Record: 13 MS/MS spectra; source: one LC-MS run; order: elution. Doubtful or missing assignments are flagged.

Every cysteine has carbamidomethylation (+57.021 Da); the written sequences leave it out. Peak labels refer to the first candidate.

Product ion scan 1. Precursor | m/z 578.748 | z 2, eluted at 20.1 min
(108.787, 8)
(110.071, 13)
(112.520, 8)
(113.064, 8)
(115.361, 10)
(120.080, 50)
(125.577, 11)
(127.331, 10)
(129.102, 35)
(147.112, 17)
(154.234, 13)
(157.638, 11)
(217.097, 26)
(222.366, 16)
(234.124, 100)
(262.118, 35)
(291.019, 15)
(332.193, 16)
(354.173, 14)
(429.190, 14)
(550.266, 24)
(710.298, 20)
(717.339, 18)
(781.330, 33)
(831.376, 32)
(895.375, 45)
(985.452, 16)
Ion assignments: 120.080: Imm-F | 129.102: y1-H2O | 147.112: y1 | 234.124: a2 | 262.118: b2 | 332.193: y4 | 429.190: b4-H2O | 550.266: y6 | 710.298: y7 | 717.339: y8-CH4SO | 781.330: y8 | 831.376: y9-CH4SO | 895.375: y9
Possible sequences:
1) NFNACM[+15.9949]AGAGK (prob. 99%)
Share of listed intensity explained: 71%

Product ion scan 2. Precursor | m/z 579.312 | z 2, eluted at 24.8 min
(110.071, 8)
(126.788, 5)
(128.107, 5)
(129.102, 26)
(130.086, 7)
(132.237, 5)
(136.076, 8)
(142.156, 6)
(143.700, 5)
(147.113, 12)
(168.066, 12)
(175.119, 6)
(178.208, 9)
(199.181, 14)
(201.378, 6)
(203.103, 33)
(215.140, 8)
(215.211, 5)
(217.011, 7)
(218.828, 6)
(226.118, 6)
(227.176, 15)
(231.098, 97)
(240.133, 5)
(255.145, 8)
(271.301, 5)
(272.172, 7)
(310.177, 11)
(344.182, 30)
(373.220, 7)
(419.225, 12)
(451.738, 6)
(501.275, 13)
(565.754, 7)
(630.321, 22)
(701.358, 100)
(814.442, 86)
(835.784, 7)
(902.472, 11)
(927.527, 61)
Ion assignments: 175.119: y1 | 199.181: internal II-CO | 203.103: a2 | 227.176: internal II | 231.098: b2 | 255.145: y2-NH3 | 272.172: y2 | 344.182: b3 | 373.220: y3 | 501.275: y4 | 630.321: y5 | 701.358: y6 | 814.442: y7 | 927.527: y8
Possible sequences:
1) TEIIAEQTPR (prob. 99%)
Share of listed intensity explained: 70%

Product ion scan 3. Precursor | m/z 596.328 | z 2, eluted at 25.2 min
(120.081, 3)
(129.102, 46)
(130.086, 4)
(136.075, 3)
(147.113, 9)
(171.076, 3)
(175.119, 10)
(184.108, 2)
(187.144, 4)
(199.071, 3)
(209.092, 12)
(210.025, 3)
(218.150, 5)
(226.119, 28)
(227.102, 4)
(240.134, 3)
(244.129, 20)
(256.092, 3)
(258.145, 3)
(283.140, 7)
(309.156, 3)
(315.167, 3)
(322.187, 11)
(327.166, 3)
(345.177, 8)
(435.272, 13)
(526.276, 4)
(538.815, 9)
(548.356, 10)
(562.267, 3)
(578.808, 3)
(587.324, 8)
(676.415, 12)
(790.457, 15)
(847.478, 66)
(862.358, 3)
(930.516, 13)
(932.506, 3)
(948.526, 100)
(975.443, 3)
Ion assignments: 120.081: Imm-F | 175.119: y1 | 226.119: b2-H2O | 227.102: b2-NH3 | 244.129: b2 | 322.187: y2 | 327.166: b3-H2O | 345.177: b3 | 435.272: y3 | 538.815: y9²⁺ | 548.356: y4 | 587.324: p-H2O²⁺ | 676.415: y5 | 790.457: y6 | 847.478: y7 | 930.516: y8-H2O | 948.526: y8
Possible sequences:
1) DKTGNQIIFR (prob. 99%)
Share of listed intensity explained: 71%

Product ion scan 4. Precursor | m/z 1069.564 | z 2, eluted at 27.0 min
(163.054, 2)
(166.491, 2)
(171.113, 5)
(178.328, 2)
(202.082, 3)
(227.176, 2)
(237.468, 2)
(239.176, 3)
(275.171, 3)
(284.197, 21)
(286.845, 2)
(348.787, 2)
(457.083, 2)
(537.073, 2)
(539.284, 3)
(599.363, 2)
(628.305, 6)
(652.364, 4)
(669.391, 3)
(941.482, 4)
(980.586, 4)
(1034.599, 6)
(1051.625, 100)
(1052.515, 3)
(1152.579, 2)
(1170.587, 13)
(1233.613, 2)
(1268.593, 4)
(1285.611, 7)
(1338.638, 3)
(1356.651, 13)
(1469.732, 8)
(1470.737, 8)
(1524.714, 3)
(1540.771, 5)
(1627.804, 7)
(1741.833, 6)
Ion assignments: 171.113: b2 | 202.082: internal NS | 227.176: internal LL | 275.171: y3 | 284.197: b3 | 628.305: y6 | 652.364: b7-NH3 | 669.391: b7 | 941.482: y9 | 1052.515: y10-NH3 | 1152.579: y11-H2O | 1170.587: y11 | 1268.593: y12-NH3 | 1285.611: y12 | 1338.638: y13-H2O | 1356.651: y13 | 1469.732: y14 | 1470.737: y14 isotope | 1540.771: y15 | 1627.804: y16 | 1741.833: y17
Possible sequences:
1) GLLINSAIADTQANKHSEGAK (prob. 99%)
Share of listed intensity explained: 48%

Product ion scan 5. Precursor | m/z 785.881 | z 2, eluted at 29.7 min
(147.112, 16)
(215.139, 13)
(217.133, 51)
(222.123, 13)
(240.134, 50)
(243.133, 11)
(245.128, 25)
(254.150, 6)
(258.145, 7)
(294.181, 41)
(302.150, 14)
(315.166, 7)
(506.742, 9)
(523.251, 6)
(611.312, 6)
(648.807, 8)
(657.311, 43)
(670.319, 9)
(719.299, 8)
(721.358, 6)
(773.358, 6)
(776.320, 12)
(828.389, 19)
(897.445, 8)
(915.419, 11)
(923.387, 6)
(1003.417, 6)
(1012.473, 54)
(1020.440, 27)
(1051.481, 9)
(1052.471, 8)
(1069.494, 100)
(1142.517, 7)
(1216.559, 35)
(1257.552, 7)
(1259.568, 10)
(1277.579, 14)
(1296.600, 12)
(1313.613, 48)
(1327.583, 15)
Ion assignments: 147.112: y1 | 217.133: internal PF-CO | 240.134: b2-H2O | 245.128: internal PF | 258.145: b2 | 294.181: y2 | 302.150: internal PFG | 506.742: y9²⁺ | 523.251: y4 | 657.311: y12²⁺ | 670.319: y5 | 721.358: y13²⁺ | 828.389: y7 | 915.419: y8 | 1012.473: y9 | 1051.481: y10-H2O | 1052.471: y10-NH3 | 1069.494: y10 | 1216.559: y11 | 1259.568: b12-H2O | 1277.579: b12 | 1313.613: y12
Possible sequences:
1) EKPFGPSGTFNDFK (prob. 99%)
Share of listed intensity explained: 77%

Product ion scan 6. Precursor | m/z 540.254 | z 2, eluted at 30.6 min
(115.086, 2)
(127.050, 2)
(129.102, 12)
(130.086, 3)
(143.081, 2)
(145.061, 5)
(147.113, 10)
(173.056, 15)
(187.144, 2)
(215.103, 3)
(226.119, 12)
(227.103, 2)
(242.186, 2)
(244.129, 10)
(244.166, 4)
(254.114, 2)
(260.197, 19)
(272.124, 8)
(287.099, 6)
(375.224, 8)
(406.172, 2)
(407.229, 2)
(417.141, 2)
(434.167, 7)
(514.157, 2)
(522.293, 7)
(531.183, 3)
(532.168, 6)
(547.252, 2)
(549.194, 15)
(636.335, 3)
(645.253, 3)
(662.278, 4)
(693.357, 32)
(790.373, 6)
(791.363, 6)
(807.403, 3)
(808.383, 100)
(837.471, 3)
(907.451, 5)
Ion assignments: 129.102: y1-H2O | 130.086: y1-NH3 | 145.061: a2 | 147.113: y1 | 173.056: b2 | 215.103: internal VD | 242.186: y2-H2O | 244.129: a3 | 254.114: b3-H2O | 260.197: y2 | 272.124: b3 | 287.099: internal DGN | 375.224: y3 | 434.167: internal DGNF | 522.293: y4 | 636.335: y5 | 693.357: y6 | 790.373: y7-H2O | 791.363: y7-NH3 | 808.383: y7 | 907.451: y8
Possible sequences:
1) DGVDGNFDIK (prob. 99%)
Share of listed intensity explained: 78%

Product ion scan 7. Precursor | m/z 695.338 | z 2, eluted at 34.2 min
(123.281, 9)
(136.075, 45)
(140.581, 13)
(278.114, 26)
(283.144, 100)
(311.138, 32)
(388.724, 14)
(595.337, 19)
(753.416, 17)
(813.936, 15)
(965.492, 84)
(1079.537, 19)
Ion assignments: 136.075: Imm-Y | 278.114: internal YN | 283.144: a2 | 311.138: b2 | 595.337: y5 | 753.416: y7 | 965.492: y9 | 1079.537: y10
Possible sequences:
1) FYNPDGTFLTSK (prob. 90%)
Share of listed intensity explained: 87%

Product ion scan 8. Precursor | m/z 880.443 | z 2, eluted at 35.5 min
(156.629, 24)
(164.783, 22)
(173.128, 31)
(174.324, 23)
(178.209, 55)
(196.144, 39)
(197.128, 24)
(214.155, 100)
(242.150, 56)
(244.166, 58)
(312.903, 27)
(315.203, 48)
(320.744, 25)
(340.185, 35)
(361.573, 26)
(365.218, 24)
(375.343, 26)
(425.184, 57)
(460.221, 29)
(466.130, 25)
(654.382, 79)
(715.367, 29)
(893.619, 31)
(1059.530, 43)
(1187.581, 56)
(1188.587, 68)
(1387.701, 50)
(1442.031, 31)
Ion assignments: 214.155: a2 | 242.150: b2 | 244.166: y2 | 315.203: y3 | 340.185: internal PLE | 460.221: b4 | 654.382: y6 | 1187.581: y11 | 1188.587: y11 isotope | 1387.701: y13
Possible sequences:
1) QIMSIETDSTPLEAPK (prob. 90%)
Share of listed intensity explained: 51%

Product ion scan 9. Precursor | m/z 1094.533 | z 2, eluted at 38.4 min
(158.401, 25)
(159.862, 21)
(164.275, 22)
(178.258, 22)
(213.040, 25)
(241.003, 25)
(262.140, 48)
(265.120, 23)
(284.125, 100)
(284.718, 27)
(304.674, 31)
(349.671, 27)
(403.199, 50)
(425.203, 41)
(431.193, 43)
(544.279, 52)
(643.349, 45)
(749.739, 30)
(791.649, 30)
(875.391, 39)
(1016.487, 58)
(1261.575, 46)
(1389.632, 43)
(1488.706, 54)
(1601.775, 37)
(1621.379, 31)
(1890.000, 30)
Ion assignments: 262.140: y2 | 284.125: internal PAD | 425.203: y3 | 431.193: internal PADF | 544.279: internal PADFL | 643.349: internal PADFLV | 875.391: y6 | 1016.487: y16²⁺ | 1261.575: y9 | 1389.632: y10 | 1488.706: y11 | 1601.775: y12
Possible sequences:
1) GVPADFLVQKEEWYTYDK (prob. 90%)
Share of listed intensity explained: 59%

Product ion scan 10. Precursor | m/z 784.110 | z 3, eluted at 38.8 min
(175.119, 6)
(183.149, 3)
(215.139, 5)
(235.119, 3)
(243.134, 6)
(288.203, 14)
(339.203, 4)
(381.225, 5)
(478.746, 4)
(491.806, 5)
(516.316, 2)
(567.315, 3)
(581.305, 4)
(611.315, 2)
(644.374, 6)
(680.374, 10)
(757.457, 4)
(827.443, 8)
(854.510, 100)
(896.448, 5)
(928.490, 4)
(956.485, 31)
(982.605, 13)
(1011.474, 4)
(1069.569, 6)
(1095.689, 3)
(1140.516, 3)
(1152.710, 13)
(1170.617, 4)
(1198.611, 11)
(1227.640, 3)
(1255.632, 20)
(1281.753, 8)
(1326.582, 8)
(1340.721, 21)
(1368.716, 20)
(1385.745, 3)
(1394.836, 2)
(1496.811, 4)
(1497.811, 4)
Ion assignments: 175.119: y1 | 215.139: internal EI-CO | 243.134: internal EI | 288.203: y2 | 339.203: internal PIQ | 478.746: b8²⁺ | 491.806: y8²⁺ | 516.316: y4 | 567.315: internal PIQVE | 581.305: b5 | 644.374: y5 | 680.374: b6 | 757.457: y6 | 827.443: b7 | 854.510: y7 | 928.490: a8 | 956.485: b8 | 982.605: y8 | 1069.569: b9 | 1095.689: y9 | 1152.710: y10 | 1170.617: a10 | 1198.611: b10 | 1227.640: a11 | 1255.632: b11 | 1281.753: y11 | 1340.721: a12 | 1368.716: b12 | 1394.836: y12 | 1496.811: b13 | 1497.811: b13 isotope
Possible sequences:
1) RPTPEVFEIEGLKPIQVEIR (prob. 99%)
Share of listed intensity explained: 91%

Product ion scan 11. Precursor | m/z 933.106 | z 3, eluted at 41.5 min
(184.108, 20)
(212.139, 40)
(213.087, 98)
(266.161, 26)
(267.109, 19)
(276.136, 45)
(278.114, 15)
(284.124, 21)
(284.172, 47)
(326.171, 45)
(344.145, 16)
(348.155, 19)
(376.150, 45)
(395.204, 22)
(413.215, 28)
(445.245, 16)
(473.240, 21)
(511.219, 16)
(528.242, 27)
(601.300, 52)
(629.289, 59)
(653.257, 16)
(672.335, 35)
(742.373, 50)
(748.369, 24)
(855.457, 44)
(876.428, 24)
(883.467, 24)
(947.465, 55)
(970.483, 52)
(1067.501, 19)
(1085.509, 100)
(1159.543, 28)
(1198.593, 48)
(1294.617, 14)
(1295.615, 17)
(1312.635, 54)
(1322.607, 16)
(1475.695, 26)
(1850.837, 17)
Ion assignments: 212.139: b2-CH4SO | 213.087: internal PD | 266.161: y2-H2O | 267.109: internal EH | 276.136: b2 | 278.114: internal YN | 284.124: internal APD | 284.172: y2 | 326.171: internal PDL | 344.145: internal LDD | 376.150: internal PDY | 395.204: y3-H2O | 413.215: y3 | 473.240: internal PDLF | 511.219: y4-NH3 | 528.242: y4 | 601.300: b5 | 629.289: y5 | 653.257: internal PDYYN | 672.335: internal PDLFQA | 742.373: y6 | 748.369: b6 | 855.457: y7 | 876.428: b7 | 883.467: b8-CH4SO | 947.465: b8 | 970.483: y8 | 1067.501: y9-H2O | 1085.509: y9 | 1159.543: b10 | 1198.593: y10 | 1294.617: y11-H2O | 1295.615: y11-NH3 | 1312.635: y11 | 1322.607: b11 | 1475.695: y12 | 1850.837: y15
Possible sequences:
1) M[+15.9949]KPDLFQAPDYYNLDDLLTDEHK (prob. 99%)
Share of listed intensity explained: 96%

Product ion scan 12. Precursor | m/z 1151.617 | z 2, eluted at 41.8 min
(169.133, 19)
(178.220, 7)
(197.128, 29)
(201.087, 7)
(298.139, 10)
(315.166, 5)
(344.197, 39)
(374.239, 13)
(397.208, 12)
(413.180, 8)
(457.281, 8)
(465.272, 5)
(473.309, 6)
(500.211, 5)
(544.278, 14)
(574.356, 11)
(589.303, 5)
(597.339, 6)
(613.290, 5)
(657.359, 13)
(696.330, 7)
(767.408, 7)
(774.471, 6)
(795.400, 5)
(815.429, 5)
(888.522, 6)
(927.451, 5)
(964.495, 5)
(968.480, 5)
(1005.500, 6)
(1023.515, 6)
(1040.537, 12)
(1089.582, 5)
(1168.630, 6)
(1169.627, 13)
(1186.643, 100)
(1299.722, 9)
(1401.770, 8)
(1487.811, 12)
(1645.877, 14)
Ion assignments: 169.133: internal PV-CO | 197.128: internal PV | 201.087: b2 | 298.139: b3 | 315.166: internal NSL | 344.197: internal PVF | 374.239: y3 | 397.208: b4 | 413.180: internal PNSN | 457.281: internal PVFL | 473.309: y4 | 500.211: internal PNSNS | 544.278: b5 | 574.356: y5 | 613.290: internal PNSNSL | 657.359: b6 | 774.471: y7 | 815.429: b8 | 888.522: y8 | 1089.582: y10 | 1168.630: y11-H2O | 1186.643: y11 | 1299.722: y12 | 1487.811: y14 | 1645.877: y16
Possible sequences:
1) AEPVFLGTSTIPNSNSLTVNIK (prob. 99%)
Share of listed intensity explained: 78%

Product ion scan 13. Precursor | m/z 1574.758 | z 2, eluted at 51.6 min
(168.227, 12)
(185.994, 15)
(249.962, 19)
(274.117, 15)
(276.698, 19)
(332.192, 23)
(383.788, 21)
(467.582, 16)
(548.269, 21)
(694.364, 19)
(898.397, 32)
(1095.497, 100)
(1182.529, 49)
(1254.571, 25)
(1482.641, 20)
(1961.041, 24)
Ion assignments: 332.192: y3 | 548.269: y5 | 1095.497: y10 | 1182.529: y11
Possible sequences:
1) SILNDTSIAFLESYLNNASPTGYESEGQK (prob. 60%)

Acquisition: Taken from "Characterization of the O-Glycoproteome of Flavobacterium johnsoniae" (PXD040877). Species of origin: Flavobacterium johnsoniae UW101. The sample: strain: UW101; extract: SDS-PAGE gel bands, trypsin digest. Digestion: trypsin. These spectra were measured on Orbitrap Fusion Lumos.